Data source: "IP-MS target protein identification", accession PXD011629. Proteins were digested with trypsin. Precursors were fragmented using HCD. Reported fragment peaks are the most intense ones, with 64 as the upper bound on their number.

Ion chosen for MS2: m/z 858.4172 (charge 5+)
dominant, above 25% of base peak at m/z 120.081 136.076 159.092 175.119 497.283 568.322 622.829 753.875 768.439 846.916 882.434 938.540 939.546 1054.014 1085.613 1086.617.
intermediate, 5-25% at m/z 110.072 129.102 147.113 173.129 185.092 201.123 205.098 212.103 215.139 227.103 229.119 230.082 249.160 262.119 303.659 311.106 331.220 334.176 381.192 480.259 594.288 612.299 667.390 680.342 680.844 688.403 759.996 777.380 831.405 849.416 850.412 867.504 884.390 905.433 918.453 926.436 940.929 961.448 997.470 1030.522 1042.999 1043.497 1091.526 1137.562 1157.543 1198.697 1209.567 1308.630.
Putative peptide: NPDLHEDNVTEQTHHIIIPSYAAWFDYNSVHAIERR [probable, 90%]
Modified residues: none
Calculated mass: 4287.0522 Da
Share of listed intensity explained: 39%
Taxon: Homo sapiens
Fragment ions:
175.119,y1
331.220,y2
622.829,y10++
680.342,y11++
753.875,y12++
846.916,y13++
882.434,y14++
612.299,y15+++
1042.999,y17++
1091.526,y18++
212.103,b2
884.390,b15++
940.929,b16++
997.470,b17++
1054.014,b18++
110.072,immonium H
120.081,immonium F
136.076,immonium Y
159.092,immonium W
680.844,y11++ iso1
Probable co-eluting peptide: SSGPTSLFAVTVAPPGAR, charge 2, m/z 857.96; its peaks: y5 497.283, y6 568.322, y7 667.390, y8 768.439, b8 777.380, y9 867.504, y10 938.540, y11 1085.613, y12 1198.697